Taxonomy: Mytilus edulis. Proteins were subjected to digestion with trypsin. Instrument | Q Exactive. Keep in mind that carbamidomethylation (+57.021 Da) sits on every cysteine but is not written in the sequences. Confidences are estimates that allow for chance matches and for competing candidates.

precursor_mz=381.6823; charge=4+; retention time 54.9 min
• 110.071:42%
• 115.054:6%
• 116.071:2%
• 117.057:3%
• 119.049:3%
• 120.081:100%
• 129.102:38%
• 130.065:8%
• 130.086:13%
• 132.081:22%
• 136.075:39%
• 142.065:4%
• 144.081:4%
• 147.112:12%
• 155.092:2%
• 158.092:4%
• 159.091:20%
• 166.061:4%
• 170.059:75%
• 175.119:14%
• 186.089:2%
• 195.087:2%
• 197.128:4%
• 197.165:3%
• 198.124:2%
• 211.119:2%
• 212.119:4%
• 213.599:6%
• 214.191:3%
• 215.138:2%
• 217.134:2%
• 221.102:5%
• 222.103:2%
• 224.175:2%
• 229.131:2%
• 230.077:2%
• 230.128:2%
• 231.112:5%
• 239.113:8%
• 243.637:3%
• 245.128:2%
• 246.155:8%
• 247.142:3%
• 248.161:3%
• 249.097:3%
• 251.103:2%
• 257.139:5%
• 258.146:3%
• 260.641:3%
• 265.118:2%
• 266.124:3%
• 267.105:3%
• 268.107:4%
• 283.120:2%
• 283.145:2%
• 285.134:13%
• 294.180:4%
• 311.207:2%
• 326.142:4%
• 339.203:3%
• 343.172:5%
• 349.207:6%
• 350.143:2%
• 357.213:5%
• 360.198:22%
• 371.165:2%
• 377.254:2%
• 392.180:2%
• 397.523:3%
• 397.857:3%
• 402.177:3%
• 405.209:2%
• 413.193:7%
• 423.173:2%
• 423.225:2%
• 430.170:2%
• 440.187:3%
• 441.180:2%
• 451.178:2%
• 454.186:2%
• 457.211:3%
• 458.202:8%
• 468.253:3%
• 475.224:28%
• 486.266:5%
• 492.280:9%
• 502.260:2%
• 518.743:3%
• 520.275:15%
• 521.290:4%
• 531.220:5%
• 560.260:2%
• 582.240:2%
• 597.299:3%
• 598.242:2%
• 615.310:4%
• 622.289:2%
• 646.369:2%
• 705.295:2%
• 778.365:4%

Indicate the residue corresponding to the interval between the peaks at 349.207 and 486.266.
Gap of 137.059 observed, consistent with residue mass 137.059 for histidine (H).

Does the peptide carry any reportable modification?
No modifications to list.

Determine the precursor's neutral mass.
Neutral mass = 4 × (m/z − 1.00728) = 1522.700 Da.

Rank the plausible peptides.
{"WFHQFYEHTTK": "99%"}

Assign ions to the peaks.
147.112 y1 | 248.161 y2 | 349.207 y3 | 486.266 y4 | 243.637 y4(2+) | 615.310 y5 | 778.365 y6 | 397.523 y9(3+) | 129.102 y1-18 | 130.086 y1-17 | 116.071 y2-17(2+) | 468.253 y4-18 | 597.299 y5-18 | 518.743 y8-17(2+) | 582.240 b4-17 | 413.193 internal FHQ | 430.170 internal YEH | 531.220 internal YEHT | 560.260 internal FHQF | 110.071 imm H | 120.081 imm F | 136.075 imm Y | 159.091 imm W | 397.857 y9(3+) M+1
Likely co-fragmented peptide: KLDYFDNAR/3 at m/z 381.19, with 175.119 y1 | 246.155 y2 | 357.213 b3 | 360.198 y3 | 475.224 y4 | 520.275 b4 | 622.289 y5